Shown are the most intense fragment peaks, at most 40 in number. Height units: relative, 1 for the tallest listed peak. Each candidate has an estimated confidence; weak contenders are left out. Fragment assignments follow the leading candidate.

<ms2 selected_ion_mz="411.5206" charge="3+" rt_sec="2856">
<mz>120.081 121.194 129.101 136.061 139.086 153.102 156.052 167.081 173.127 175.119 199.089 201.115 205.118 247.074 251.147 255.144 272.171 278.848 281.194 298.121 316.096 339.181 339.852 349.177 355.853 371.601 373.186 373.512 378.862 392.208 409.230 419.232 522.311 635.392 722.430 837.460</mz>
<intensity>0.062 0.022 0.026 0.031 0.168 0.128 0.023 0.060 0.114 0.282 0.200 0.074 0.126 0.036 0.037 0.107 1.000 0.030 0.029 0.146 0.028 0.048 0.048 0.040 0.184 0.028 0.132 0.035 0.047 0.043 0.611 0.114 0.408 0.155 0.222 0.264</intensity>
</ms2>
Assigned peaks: y(1) +R (175.119) | y(2) +P (272.171) | y(3) +H (409.230) | y(3)^2+ (205.118) | y(4) +L (522.311) | y(5) +L (635.392) | y(6) +S (722.430) | y(7) +D (837.460) | y(7)^2+ (419.232) | y(9)^3+ +PM (355.853) | y(2)-NH3 (255.144) | y(3)-NH3 (392.208) | b(2)-H3PO4 (167.081) | b(3)-H3PO4 (298.121) | precursor-H3PO4^3+ (378.862) | int. MD (247.074) | int. LH (251.147)
Match: S[+79.9663]PMDSLLHPR - 0.99
Mods: phosphorylation on S1
Molecular formula: C49H82N15O18PS
Calculated mass: 1231.5421 Da
Explained intensity: 75%
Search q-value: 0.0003
Source protein: DENN domain-containing protein 4B (DENND4B, O75064)
Residues: 1092-1101
Order taken from the database: P2-M3

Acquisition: The origin of the sample is Homo sapiens. For digestion, trypsin was used. Acquisition was done on Q Exactive Plus.